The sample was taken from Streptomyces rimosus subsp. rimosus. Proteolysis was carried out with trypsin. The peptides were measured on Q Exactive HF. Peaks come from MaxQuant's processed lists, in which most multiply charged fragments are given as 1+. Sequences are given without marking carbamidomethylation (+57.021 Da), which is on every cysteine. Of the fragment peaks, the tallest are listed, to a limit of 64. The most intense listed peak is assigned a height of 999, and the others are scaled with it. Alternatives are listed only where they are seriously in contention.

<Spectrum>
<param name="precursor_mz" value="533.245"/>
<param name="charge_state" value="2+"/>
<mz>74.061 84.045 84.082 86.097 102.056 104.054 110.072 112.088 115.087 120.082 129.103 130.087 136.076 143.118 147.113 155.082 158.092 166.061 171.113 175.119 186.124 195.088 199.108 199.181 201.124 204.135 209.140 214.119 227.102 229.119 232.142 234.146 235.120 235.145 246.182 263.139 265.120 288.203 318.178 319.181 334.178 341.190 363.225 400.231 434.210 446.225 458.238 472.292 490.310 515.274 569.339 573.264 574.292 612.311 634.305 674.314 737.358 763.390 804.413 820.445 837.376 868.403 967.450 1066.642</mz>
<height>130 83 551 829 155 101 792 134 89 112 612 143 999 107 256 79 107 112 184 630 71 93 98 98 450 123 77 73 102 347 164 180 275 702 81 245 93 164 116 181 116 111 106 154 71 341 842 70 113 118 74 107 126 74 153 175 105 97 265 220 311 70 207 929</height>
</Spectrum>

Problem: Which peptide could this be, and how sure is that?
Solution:
1. VEYTDPEGR (99%)

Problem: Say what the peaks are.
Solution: imm(T) = 74.061 | imm(E-H2O) = 84.045 | imm(E) = 102.056 | imm(R-NH3) = 112.088 | imm(Y) = 136.076 | y1-NH3+ = 158.092 | y1+ = 175.119 | a2+ = 201.124 | b2+ = 229.119 | y2+ = 232.142 | y4+ = 458.238 | y5+ = 573.264 | y6+ = 674.314 | y7+ = 837.376

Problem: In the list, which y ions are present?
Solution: y1, y2, y4, y5, y6 and y7.

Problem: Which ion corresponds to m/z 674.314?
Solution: m/z 674.314 corresponds to y6+, i.e. the last 6 residues (TDPEGR), charge 1+.

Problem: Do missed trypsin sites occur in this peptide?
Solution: No site was missed.

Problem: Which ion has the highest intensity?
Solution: m/z: 136.076 | Ion: imm(Y) | Description: the immonium ion of tyrosine